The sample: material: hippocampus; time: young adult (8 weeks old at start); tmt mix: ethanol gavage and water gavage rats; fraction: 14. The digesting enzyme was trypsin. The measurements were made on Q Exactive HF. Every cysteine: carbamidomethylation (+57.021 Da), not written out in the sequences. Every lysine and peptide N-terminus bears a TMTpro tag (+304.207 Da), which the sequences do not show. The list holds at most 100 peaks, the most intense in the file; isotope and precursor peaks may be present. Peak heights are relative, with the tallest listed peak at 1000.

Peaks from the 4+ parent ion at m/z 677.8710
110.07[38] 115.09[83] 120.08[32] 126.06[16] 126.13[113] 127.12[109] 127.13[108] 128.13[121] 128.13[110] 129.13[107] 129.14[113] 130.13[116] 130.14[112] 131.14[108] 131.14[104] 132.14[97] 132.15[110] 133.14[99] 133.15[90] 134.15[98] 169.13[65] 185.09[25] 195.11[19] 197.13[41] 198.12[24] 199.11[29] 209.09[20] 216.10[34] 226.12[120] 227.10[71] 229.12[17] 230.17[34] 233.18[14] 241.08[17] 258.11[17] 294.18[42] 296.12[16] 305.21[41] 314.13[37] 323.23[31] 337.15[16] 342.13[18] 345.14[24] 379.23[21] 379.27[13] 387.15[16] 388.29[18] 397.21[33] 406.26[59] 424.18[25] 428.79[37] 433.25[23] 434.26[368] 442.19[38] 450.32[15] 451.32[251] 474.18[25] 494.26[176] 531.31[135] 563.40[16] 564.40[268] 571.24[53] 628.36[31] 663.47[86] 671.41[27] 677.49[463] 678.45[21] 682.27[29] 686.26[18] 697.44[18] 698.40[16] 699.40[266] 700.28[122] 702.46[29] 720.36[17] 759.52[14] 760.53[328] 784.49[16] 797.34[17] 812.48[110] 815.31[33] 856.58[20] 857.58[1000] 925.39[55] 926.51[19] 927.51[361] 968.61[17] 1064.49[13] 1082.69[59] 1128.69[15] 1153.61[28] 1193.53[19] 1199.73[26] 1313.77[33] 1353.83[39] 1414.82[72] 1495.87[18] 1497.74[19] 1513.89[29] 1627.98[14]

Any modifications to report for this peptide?
No modification to report.

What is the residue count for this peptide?
19 residues long.

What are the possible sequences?
EPPALDPESQEEPQPPVLK, secure, 99%

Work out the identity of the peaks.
[(126.13, "tag reporter"), (127.12, "tag reporter"), (127.13, "tag reporter"), (128.13, "tag reporter"), (128.13, "tag reporter"), (129.13, "tag reporter"), (129.14, "tag reporter"), (130.13, "tag reporter"), (130.14, "tag reporter"), (131.14, "tag reporter"), (131.14, "tag reporter"), (132.14, "tag reporter"), (132.15, "tag reporter"), (133.14, "tag reporter"), (133.15, "tag reporter"), (134.15, "tag reporter"), (169.13, "int(PV-CO)"), (195.11, "int(PP)"), (197.13, "int(PV)"), (198.12, "int(PQ-CO)"), (199.11, "int(PE-CO)"), (209.09, "int(PE-H2O)"), (216.10, "int(SQ)"), (226.12, "int(PQ)"), (227.10, "int(PE)"), (229.12, "int(LD)"), (258.11, "int(QE)"), (294.18, "int(PPV)"), (296.12, "int(PES-H2O)"), (305.21, "cleaved tag"), (314.13, "int(PES)"), (342.13, "int(DPE)"), (345.14, "int(ESQ)"), (379.23, "int(PPAL)"), (387.15, "int(QEE)"), (397.21, "int(PALD)"), (406.26, "a1"), (434.26, "b1"), (442.19, "int(PESQ)"), (451.32, "y1"), (474.18, "int(ESQE)"), (494.26, "int(PPALD)"), (531.31, "b2"), (564.40, "y2"), (571.24, "int(PESQE)"), (628.36, "b3"), (663.47, "y3"), (671.41, "a4"), (699.40, "b4"), (700.28, "int(PESQEE)"), (760.53, "y4"), (784.49, "a5"), (812.48, "b5"), (857.58, "y5"), (927.51, "b6"), (968.61, "y6-NH3"), (1082.69, "y7"), (1153.61, "b8"), (1497.74, "b11")]

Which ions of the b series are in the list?
b1, b2, b3, b4, b5, b6, b8 and b11.

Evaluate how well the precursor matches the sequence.
A theoretical m/z of 677.8714 puts the error at -0.6 ppm.